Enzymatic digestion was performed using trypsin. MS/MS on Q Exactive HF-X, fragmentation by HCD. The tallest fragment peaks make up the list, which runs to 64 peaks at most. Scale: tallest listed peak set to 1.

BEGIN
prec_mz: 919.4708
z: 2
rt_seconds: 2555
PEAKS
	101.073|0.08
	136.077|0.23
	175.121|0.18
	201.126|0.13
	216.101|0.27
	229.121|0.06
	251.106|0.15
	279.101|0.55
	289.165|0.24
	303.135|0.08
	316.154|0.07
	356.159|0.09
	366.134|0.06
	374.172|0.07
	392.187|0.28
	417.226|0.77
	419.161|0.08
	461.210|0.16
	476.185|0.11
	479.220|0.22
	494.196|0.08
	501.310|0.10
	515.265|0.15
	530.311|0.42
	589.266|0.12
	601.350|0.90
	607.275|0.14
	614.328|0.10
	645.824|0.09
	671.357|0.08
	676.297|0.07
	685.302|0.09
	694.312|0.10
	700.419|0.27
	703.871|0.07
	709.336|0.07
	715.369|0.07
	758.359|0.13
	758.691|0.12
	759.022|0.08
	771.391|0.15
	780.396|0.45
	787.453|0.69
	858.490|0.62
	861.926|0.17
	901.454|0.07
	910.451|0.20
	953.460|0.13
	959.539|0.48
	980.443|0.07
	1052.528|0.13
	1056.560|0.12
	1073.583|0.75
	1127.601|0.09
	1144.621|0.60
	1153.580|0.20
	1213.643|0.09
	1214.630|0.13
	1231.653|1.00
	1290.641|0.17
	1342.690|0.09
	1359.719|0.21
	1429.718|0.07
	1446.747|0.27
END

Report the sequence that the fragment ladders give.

The precursor has m/z 919.4708 and charge 2+, which gives a neutral mass of 1836.927 Da.

y series read C-terminus first; origin at water plus a proton (19.018):
y1 175.121: +156.103 = R
y2 289.165: +114.044 = N
y3 417.226: +128.061 = Q
y4 530.311: +113.085 = L/I
y5 601.350: +71.039 = A
y6 700.419: +99.069 = V
y7 787.453: +87.034 = S
y8 858.490: +71.037 = A
y9 959.539: +101.049 = T
y10 1073.583: +114.044 = N
y11 1144.621: +71.038 = A
y12 1231.653: +87.032 = S
y13 1359.719: +128.066 = Q
y14 1446.747: +87.028 = S
Delta (MH+ - last y): 391.19 = a gap (residues unknown)

b-ion ladder, read starting at the N-terminus, from a single proton (1.007):
b2 279.101: +278.094 = a gap consistent with D + Y, or F + M, or M + M(+15.99)
b3 392.187: +113.086 = L/I
b4 479.220: +87.033 = S
b5 607.275: +128.055 = Q
b6 694.312: +87.037 = S
b 980.443: +286.131 = a gap (residues unknown)

What the steps support is [278.094]LSQSANTASVALQNR; they leave the rest open. L is written for L/I.

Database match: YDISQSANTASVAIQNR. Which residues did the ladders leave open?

278.094: YD, 278.090 by calculation
Calculated mass 1836.897 Da; observed 1836.927 Da.

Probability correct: 99%
Peak annotations: y1 (175.121), y2 (289.165), y3 (417.226), y4 (530.311), y5 (601.350), y6 (700.419), y7 (787.453), y8 (858.490), y9 (959.539), y10 (1073.583), y11 (1144.621), y12 (1231.653), y13 (1359.719), y14 (1446.747), b2 (279.101), b3 (392.187), b4 (479.220), b5 (607.275), b6 (694.312), b9 (980.443), y10-NH3 (1056.560), y11-NH3 (1127.601), y12-H2O (1213.643), y12-NH3 (1214.630), y13-NH3 (1342.690), y13-H2O^2 (671.357), y14-NH3 (1429.718), y14-NH3^2 (715.369), b3-H2O (374.172), b4-H2O (461.210), b5-H2O (589.266), b6-H2O (676.297), a2 (251.106), int. IS (201.126), int. SQ (216.101), int. DI (229.121), int. SQS (303.135), int. DIS (316.154), imm Q (101.073), imm Y (136.077)